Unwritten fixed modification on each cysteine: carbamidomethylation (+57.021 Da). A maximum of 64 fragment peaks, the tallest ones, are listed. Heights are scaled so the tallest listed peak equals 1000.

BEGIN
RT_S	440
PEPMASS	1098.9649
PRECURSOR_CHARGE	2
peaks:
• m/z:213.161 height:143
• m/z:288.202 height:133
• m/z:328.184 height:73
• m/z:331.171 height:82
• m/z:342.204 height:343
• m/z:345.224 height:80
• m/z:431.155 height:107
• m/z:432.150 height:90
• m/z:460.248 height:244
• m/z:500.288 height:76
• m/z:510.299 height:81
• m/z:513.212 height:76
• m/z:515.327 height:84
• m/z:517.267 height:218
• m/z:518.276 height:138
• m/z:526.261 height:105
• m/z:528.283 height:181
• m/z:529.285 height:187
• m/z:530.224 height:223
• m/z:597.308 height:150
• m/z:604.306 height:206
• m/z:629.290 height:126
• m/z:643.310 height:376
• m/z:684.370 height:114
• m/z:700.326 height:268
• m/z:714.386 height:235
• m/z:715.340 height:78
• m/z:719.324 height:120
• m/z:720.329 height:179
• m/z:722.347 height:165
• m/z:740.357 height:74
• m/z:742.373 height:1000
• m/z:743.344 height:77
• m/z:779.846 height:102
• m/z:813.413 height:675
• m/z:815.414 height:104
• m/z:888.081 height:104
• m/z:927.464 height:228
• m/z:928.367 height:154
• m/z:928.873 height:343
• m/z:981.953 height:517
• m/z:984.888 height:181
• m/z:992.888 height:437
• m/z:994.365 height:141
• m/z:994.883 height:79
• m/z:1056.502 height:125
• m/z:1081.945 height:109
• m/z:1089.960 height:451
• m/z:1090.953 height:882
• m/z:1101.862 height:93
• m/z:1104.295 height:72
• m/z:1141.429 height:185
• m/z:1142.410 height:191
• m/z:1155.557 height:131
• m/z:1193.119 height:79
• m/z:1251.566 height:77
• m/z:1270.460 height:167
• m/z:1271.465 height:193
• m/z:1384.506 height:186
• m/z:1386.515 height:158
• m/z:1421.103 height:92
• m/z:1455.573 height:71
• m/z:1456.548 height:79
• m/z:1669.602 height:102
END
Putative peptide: IVEWDVANECM[Oxidation]DDSGN[Deamidated]GLR (0.95)
PTMs: oxidation on M11 and deamidation on N16 | Chemical formula: C89H137N25O36S2 | Error: +2.4 ppm | Matched intensity: 53% | Backbone bonds with an ion: 14 of 18 | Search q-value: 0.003 | Protein: Endo-1,4-beta-xylanase Z (xynZ, P10478) | Residues: 637-655 | Organism: Acetivibrio thermocellus
Annotated peaks: 742.373 is b6, 813.413 is b7, 1089.960 is parent-H2O²⁺, 992.888 is y17²⁺, 643.310 is b5, 342.204 is b3, 460.248 is y4, 714.386 is a6, 927.464 is b8, 530.224 is internal VEWD, 517.267 is y5, 604.306 is y6, 1271.465 is y11 M+1, 1384.506 is y12, 1141.429 is y10, 528.283 is b4, 1270.460 is y11, 928.367 is y16²⁺, 213.161 is b2, 288.202 is y2, 1056.502 is b9, 719.324 is y7, 431.155 is internal EWD, 345.224 is y3, 500.288 is a4, 1455.573 is y13

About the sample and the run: This one is from Acetivibrio thermocellus DSM 2360. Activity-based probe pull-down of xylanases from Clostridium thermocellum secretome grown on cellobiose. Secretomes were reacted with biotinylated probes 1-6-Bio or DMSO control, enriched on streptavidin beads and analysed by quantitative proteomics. Sample conditions: strain: DSM 2360; material: secretome; medium: MTC medium with cellobiose. Enzyme used for proteolysis: trypsin. The peptides were measured on timsTOF HT.